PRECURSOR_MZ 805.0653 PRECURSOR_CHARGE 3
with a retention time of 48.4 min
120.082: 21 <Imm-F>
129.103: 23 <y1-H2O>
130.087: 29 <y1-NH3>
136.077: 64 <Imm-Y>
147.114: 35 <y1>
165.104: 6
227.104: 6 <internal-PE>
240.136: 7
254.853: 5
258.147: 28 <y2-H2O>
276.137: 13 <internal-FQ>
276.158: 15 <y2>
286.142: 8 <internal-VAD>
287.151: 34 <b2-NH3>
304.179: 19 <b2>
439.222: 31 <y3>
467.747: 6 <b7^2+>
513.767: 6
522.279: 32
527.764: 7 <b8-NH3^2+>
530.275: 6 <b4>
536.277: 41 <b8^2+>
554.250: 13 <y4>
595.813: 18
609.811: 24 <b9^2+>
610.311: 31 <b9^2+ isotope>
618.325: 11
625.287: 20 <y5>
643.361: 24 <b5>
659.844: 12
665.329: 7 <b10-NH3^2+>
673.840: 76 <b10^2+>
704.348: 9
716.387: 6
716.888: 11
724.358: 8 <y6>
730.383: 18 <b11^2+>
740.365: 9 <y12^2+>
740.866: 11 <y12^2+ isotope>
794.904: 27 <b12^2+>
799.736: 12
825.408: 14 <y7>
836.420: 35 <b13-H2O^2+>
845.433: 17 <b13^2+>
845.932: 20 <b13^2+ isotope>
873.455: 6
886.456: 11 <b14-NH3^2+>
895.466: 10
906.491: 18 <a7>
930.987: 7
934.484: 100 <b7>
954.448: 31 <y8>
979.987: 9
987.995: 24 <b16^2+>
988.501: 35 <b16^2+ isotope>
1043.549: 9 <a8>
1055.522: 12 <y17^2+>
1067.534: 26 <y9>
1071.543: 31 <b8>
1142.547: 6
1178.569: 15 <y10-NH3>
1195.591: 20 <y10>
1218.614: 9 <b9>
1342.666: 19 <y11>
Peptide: FRPELYQHFQIETVADYEK - very high, 99%
Calculated mass: 2412.1750 Da | Precursor mass error: -0.4 ppm | Matched intensity: 86% | Backbone bonds with an ion: 15 of 18 | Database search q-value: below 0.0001 | Protein match: La-related protein 1-like (LOC113508673, A0A7E5X2W4) | Organism: Trichoplusia ni | Precursor neutral mass: 2412.174 Da

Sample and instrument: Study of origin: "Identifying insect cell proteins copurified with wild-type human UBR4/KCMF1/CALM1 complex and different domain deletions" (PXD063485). Species sampled: Trichoplusia ni. Cleaved with trypsin. The instrument was Orbitrap Exploris 480, and the fragmentation method was HCD.